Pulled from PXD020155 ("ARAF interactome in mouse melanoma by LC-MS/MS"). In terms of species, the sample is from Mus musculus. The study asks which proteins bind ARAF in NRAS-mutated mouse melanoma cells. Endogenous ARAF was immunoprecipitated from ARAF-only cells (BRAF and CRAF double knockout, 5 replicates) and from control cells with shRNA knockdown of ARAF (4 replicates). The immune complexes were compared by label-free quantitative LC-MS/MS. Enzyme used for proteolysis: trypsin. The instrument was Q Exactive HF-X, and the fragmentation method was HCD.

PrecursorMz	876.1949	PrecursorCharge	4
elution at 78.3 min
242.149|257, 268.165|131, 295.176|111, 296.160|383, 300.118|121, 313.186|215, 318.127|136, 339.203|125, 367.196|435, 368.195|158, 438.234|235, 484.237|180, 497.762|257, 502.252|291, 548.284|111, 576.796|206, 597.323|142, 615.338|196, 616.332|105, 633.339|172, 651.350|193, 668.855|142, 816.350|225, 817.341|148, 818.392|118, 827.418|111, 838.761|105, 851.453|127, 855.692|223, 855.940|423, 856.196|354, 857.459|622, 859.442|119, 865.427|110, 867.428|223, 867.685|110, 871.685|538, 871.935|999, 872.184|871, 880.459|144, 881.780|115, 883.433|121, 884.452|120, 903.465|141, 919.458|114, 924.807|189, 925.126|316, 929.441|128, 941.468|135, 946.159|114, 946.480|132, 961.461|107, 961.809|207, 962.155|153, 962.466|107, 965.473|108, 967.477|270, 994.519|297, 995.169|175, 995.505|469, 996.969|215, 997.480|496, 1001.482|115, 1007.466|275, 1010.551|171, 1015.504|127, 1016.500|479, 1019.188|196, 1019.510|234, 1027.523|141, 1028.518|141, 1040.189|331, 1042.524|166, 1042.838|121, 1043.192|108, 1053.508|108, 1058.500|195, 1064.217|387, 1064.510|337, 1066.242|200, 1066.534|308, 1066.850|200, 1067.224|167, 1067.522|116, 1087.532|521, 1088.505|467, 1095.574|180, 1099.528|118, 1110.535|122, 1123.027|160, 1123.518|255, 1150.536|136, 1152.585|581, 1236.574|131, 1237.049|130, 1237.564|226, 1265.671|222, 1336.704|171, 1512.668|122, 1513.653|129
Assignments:
871.935,precursor-NH3++++
872.184,precursor-NH3++++ iso1
857.459,y8+
1152.585,y11+
871.685,precursor-H2O++++
1087.532,y30+++
997.480,y19-NH3++
1016.500,y27+++
367.196,b4-NH3+
296.160,b3-NH3+
1040.189,y28+++
925.126,b26+++
994.519,y9+
967.477,y26+++
242.149,b2+
497.762,y9++
438.234,b5-NH3+
1265.671,y12+
313.186,b3+
576.796,y11++
924.807,y25+++
1095.574,y10+
633.339,y12++
1336.704,y13+
668.855,y13++
941.468,y18++
1236.574,b11+
1110.535,b20-NH3++
859.442,b8+
881.780,y24+++
295.176,b3-H2O+
548.284,y10++
827.418,y16++
838.761,y23+++
ID: QLAAAFQEEFTVREDLM[+15.9949]GLAIGTHGANIQQAR 99%
Monoisotopic mass: 3500.7471 Da
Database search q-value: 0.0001
Protein: RNA-binding protein FXR2 (Fxr2, Q9WVR4)
Location: 224-255
Observed mass: 3500.750 Da